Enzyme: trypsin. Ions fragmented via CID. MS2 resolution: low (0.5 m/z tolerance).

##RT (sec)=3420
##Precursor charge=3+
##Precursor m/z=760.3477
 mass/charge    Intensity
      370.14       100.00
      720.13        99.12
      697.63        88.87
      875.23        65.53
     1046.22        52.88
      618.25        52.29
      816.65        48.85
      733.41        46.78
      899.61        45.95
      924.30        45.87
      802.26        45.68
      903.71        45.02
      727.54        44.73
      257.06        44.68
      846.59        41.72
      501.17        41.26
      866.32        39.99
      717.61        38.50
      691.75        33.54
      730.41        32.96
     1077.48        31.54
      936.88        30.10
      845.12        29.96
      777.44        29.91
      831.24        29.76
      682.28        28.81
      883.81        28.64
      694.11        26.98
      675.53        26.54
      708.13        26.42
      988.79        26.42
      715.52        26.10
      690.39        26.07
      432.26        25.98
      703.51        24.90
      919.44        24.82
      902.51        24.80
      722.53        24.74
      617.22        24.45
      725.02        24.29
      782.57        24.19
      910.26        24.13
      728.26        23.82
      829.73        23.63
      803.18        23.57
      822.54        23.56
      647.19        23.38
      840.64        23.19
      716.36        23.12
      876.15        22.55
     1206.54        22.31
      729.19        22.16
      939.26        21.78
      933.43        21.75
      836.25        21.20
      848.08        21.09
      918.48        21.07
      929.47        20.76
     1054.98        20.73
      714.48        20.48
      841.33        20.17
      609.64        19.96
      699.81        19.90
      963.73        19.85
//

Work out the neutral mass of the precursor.
That works out to 2278.021 Da: (m/z − 1.00728) × 3.

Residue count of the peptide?
Peptide length = 21 residues.

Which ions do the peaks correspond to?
{"432.26": "y4", "617.22": "y10++", "618.25": "y5", "717.61": "y12++", "728.26": "y6-H2O", "822.54": "b16-H2O++", "831.24": "b16++ or y14-H2O++", "840.64": "y14++", "875.23": "y7", "876.15": "y7 isotope", "883.81": "y15++", "919.44": "y16++", "924.30": "b17++", "933.43": "b10", "988.79": "b18++", "1054.98": "y19++"}

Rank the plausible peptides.
GLPSSASDMSLQTEEQWEAGR (prob. 99%)

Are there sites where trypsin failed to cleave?
The peptide contains none.

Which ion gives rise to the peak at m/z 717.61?
The m/z 717.61 peak is y12++, meaning the last 12 residues (SLQTEEQWEAGR), charge 2+.

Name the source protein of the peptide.
Protein bassoon (Bsn, O88737, Mus musculus), residues 2538 to 2558 (other genes whose proteins hold it: 1).

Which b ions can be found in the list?
b10, b17 and b18.